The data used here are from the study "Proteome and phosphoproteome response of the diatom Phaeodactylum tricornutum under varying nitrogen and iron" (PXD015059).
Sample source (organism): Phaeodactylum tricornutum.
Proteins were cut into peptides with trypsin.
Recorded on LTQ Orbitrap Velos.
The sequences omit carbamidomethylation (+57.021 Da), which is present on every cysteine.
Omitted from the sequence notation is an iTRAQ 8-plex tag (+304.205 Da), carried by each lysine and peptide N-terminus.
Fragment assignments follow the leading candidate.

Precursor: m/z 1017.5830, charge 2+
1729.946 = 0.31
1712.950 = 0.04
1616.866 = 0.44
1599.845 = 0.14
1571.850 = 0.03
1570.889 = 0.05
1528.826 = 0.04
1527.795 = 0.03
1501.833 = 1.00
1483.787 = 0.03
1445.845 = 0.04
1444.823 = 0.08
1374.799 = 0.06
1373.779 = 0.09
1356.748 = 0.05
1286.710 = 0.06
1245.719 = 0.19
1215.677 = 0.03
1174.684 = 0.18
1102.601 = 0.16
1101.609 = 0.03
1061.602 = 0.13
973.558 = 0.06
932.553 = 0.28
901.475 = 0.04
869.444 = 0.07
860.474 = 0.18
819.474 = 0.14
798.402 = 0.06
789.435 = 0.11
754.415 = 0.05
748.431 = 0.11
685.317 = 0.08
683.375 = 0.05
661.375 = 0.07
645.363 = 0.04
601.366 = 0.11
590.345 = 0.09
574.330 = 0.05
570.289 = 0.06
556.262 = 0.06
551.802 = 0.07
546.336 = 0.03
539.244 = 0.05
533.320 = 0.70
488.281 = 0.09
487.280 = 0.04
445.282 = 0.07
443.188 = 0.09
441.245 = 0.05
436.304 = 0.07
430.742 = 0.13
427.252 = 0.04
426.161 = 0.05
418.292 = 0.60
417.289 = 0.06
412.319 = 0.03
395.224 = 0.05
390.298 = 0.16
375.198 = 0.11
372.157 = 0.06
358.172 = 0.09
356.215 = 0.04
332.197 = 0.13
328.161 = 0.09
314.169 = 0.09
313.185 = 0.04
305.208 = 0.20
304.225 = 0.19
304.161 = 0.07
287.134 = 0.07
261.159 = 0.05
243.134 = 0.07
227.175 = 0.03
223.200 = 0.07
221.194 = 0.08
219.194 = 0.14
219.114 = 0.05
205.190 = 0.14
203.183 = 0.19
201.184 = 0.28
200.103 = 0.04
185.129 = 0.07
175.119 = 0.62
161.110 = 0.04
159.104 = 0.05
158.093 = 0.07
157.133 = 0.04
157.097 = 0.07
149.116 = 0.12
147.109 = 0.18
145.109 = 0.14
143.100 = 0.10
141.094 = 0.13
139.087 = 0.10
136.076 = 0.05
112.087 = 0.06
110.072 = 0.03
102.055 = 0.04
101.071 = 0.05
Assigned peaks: 101.071 [immonium Q], 102.055 [immonium E], 112.087 [immonium R-NH3], 157.133 [internal-AL-CO], 158.093 [y1-NH3], 175.119 [y1], 185.129 [internal-AL], 200.103 [internal-AQ], 219.114 [internal-AF], 227.175 [internal-LI], 243.134 [internal-LE], 261.159 [internal-FL], 287.134 [y2-NH3], 304.161 [y2], 313.185 [internal-QAL], 314.169 [internal-ALE], 328.161 [internal-GAQA], 332.197 [internal-LAF], 356.215 [internal-LEL], 358.172 [y3-NH3], 375.198 [y3], 390.298 [a1], 418.292 [b1], 427.252 [internal-ALEL], 445.282 [internal-LAFL], 488.281 [y4], 533.320 [b2], 590.345 [b3], 601.366 [y5], 661.375 [b4], 748.431 [y6], 789.435 [b5], 819.474 [y7], 860.474 [b6], 932.553 [y8], 973.558 [b7], 1061.602 [y9], 1102.601 [b8], 1174.684 [y10], 1215.677 [b9], 1245.719 [y11], 1286.710 [b10], 1356.748 [y12-NH3], 1373.779 [y12], 1444.823 [y13], 1501.833 [y14], 1599.845 [y15-NH3], 1616.866 [y15]
Matches: {"LN[Deamidated]GAQALELAFLIAER": 0.99}
Chemical formula: C85[13C]7H152N23[15N]O27; Monoisotopic mass: 2033.1464 Da; Precursor error: +2.5 ppm; Explained intensity: 63%; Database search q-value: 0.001; Protein: Phospho-2-dehydro-3-deoxyheptonate aldolase (AroA, B7FRJ9); Species: Phaeodactylum tricornutum; Observed mass: 2033.151 Da; Stretches of unproven order: none